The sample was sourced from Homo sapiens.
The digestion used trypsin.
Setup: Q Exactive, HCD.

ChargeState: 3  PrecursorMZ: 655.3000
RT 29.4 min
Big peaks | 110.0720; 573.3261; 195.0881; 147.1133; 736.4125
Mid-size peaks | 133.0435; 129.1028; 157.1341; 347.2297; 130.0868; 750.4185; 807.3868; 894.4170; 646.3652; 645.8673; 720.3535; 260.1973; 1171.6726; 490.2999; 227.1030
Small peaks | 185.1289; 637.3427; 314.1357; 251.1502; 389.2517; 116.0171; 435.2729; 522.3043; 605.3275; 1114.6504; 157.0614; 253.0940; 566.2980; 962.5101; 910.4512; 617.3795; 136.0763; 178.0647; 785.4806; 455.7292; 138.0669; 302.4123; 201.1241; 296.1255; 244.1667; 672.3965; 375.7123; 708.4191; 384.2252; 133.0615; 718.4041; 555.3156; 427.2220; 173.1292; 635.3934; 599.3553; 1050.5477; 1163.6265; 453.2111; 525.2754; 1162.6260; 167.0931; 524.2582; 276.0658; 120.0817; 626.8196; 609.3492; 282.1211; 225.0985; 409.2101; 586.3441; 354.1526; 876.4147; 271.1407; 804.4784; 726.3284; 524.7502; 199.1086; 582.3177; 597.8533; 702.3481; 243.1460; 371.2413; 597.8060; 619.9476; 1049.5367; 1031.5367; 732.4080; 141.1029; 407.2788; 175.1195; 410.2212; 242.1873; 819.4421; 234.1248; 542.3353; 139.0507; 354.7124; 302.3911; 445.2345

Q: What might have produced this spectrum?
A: AILHSIDC(cam)C(cam)SSDDTK(gg)K - 99%

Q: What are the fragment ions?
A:
110.0720 H immonium
147.1133 y1
133.0435 C(cam) immonium
129.1028 y1-H2O
157.1341 a2
130.0868 y1-NH3
750.4185 b7
807.3868 y6
894.4170 y7
720.3535 y5
490.2999 y3
185.1289 b2
389.2517 y2
435.2729 b4
522.3043 b5
605.3275 y4
910.4512 b8
617.3795 b6-H2O
455.7292 b8²⁺
375.7123 b7²⁺
635.3934 b6
453.2111 int HSID
876.4147 y7-H2O
702.3481 y5-H2O
371.2413 y2-H2O
732.4080 b7-H2O
407.2788 a4

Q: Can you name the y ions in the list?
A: y1, y2, y3, y4, y5, y6 and y7.

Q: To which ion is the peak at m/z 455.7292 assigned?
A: The m/z 455.7292 peak is b8²⁺, meaning the first 8 residues (AILHSIDC), charge 2+.